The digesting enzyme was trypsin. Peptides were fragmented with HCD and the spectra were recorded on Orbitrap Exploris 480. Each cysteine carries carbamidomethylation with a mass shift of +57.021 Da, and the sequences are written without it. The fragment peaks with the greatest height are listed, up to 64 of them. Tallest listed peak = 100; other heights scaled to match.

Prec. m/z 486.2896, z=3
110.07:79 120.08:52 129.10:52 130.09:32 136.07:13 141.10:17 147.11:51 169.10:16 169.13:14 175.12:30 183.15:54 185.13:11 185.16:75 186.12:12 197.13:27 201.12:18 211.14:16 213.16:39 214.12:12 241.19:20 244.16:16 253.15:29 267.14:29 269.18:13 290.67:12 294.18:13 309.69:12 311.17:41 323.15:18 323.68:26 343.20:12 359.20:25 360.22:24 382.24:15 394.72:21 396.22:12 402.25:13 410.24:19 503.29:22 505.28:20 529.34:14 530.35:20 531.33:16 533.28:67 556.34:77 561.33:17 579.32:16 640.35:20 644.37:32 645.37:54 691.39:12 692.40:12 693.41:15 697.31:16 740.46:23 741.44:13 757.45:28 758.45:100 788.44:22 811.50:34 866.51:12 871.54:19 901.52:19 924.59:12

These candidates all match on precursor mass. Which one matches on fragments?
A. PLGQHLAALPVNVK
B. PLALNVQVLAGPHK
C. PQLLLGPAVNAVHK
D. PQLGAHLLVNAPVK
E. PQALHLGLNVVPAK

Select A (PLGQHLAALPVNVK).

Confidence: 99%
Fragment annotation: 110.07 -> Imm-H | 556.34 -> y5 | 533.28 -> b5 | 183.15 -> a2 | 129.10 -> y1-H2O | 147.11 -> y1 | 311.17 -> int PVN | 811.50 -> y8 | 130.09 -> y1-NH3 | 267.14 -> b5++ | 323.68 -> b6++ | 359.20 -> b7++ | 360.22 -> y3 | 740.46 -> y7 | 788.44 -> b8 | 394.72 -> b8++ | 505.28 -> a5 | 410.24 -> int PVNV | 901.52 -> b9 | 323.15 -> int GQH | 531.33 -> y10++ | 211.14 -> b2 | 924.59 -> y9 | 343.20 -> y3-NH3 | 396.22 -> b4